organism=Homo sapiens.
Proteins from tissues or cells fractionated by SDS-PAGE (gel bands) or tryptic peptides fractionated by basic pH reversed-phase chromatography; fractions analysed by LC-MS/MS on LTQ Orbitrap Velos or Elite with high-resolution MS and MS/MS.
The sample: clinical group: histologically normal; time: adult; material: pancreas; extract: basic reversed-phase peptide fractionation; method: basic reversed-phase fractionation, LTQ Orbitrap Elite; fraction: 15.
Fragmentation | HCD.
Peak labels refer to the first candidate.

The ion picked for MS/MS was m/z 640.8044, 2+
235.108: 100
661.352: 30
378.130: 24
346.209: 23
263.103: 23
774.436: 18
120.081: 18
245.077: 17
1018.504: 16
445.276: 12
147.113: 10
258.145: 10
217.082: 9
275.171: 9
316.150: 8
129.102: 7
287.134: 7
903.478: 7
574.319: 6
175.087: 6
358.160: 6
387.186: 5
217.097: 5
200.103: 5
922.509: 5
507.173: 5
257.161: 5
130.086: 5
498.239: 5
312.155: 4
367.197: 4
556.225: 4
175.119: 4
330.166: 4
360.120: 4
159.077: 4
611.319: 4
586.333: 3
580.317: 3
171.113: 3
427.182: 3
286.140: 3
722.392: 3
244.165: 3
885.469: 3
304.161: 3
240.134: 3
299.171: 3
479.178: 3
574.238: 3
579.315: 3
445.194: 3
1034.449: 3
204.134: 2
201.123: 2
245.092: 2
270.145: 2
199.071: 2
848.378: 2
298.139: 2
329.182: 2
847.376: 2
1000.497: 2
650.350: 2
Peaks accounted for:
147.11 → y1
275.17 → y2
346.21 → y3
445.28 → y4
574.32 → y5
661.35 → y6
774.44 → y7
903.48 → y8
1018.50 → y9
263.10 → b2
378.13 → b3
507.17 → b4
129.10 → y1-H2O
130.09 → y1-NH3
257.16 → y2-H2O
258.15 → y2-NH3
329.18 → y3-NH3
885.47 → y8-H2O
1000.50 → y9-H2O
245.09 → b2-H2O
360.12 → b3-H2O
235.11 → a2
479.18 → a4
171.11 → internal VA
199.07 → internal SE-H2O
200.10 → internal AQ
201.12 → internal LS
217.08 → internal SE
245.08 → internal DE
298.14 → internal SEV-H2O
299.17 → internal VAQ
312.16 → internal ELS-H2O
316.15 → internal SEV
330.17 → internal ELS
358.16 → internal DEL
387.19 → internal SEVA
445.19 → internal DELS
120.08 → imm(F)
Proposed sequence: DFDELSEVAQK
Assignment confidence: secure, 99%
Modifications: none
Molecular formula: C55H85N13O22
Theoretical neutral mass: 1279.5932 Da
Precursor error: +0.8 ppm
Share of listed intensity explained: 82%
Bonds covered: 9 of 10
From protein: Carboxypeptidase A2 (CPA2, P48052)
Species: Homo sapiens
Measured neutral mass: 1279.594 Da
Residues the ladder does not order: D1-F2